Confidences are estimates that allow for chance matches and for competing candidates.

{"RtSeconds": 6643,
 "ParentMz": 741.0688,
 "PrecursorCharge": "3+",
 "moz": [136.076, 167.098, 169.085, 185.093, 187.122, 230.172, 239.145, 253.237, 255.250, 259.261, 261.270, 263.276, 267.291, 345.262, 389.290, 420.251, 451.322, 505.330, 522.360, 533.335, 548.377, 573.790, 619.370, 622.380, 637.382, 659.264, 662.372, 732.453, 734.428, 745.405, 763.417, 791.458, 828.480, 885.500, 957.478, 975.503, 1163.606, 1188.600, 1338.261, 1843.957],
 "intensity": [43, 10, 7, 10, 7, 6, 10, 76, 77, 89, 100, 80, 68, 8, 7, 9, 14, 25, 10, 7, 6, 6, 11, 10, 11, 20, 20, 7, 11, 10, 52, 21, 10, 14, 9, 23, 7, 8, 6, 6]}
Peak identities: y1 = 451.322; y2 = 522.360; y3 = 637.382; y4 = 734.428; y5 = 791.458; b2 = 533.335; b3 = 662.372; b4 = 763.417; b6 = 975.503; b8 = 1188.600; y3-H2O = 619.370; b4-H2O = 745.405; b6-H2O = 957.478; a2 = 505.330
Match: [+304.2071]-DIETPDVNIEGPDAK[+304.2071]
Probability correct: 99%
Mods: a TMTpro tag on the N-terminus and a TMTpro tag on K15 | Elemental formula: C84[13C]14H159N19[15N]4O34 | Theoretical neutral mass: 2220.1771 Da | Error: +3.4 ppm | Explained intensity: 25% | Cleavages seen: 10 of 14 | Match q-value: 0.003 | Protein match: Neuroblast differentiation-associated protein AHNAK isoform X20 (Ahnak, A0A9J7GVT0) | Residues: 1873-1887 | Observed mass: 2220.185 Da | Order not shown by the fragments: D1-I2, P5-D6, V7-N8, I9-E10

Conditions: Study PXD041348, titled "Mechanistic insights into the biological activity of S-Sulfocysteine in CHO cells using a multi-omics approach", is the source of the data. The sample was obtained from Cricetulus griseus. Sample details: run type: fraction series; strain: CHO-K1 GS; material: cells; extract: tryptic peptides, high pH reversed-phase fraction; fraction: fraction 1. The digestion used trypsin. Source instrument: timsTOF Pro.